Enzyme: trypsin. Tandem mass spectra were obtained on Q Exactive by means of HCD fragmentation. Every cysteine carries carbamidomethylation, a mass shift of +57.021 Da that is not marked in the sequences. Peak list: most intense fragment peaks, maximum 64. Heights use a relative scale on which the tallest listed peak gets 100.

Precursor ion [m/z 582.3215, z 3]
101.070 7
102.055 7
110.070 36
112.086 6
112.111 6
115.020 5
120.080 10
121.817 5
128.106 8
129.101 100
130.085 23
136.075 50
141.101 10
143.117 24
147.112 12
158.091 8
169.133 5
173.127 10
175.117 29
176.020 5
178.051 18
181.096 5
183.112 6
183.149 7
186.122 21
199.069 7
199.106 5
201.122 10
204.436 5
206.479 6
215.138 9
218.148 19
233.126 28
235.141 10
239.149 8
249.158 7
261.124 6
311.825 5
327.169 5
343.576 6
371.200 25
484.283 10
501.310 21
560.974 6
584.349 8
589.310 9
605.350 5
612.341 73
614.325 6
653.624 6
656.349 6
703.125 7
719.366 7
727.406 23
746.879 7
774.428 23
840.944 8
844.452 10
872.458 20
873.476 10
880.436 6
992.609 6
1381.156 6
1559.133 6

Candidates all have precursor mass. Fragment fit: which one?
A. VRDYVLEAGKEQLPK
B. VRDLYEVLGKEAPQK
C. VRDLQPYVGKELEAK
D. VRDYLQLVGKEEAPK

C fits best. Series b and y, matched ions: 2 for A, 3 for B, 8 for C and 2 for D.

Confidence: confident, 99%
Assigned peaks: 101.070 = imm. Q | 102.055 = imm. E | 112.086 = imm. R-NH3 | 120.080 = b(2)-NH3²⁺ | 129.101 = y(1)-H2O | 130.085 = y(1)-NH3 | 136.075 = imm. Y | 147.112 = y(1) | 201.122 = y(2)-NH3 | 218.148 = y(2) | 239.149 = b(2)-NH3 | 371.200 = b(3) | 484.283 = b(4) | 584.349 = a(5) | 589.310 = y(5) | 612.341 = b(5) | 774.428 = y(7) | 872.458 = b(7)